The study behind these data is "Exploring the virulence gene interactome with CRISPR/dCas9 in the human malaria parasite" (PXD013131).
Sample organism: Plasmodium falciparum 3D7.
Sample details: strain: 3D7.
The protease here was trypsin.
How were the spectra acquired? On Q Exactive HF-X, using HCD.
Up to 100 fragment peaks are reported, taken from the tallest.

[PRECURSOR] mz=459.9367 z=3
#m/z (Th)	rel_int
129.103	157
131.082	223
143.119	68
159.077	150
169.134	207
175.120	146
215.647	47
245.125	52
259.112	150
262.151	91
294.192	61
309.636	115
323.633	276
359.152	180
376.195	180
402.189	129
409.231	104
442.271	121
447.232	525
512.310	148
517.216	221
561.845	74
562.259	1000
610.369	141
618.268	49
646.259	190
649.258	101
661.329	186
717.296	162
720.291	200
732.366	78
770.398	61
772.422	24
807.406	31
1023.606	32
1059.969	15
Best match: SAPVSTGIKKPHR
Match confidence: very likely
Formula: C60H104N20O17; Matched intensity: 18%; Bond coverage: 5 of 12; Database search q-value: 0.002; Protein match: Histone H3 (PF3D7_0617900, C6KT19); Location: 29-41; Taxon: Plasmodium falciparum; Precursor neutral mass: 1376.788 Da; Order taken from the database: S1-A2, S5-K10, P11-H12
Fragment matches: [(131.082, "a2"), (159.077, "b2"), (512.310, "y9++"), (175.120, "y1"), (610.369, "y11++"), (409.231, "y3"), (561.845, "y10++"), (1023.606, "y9")]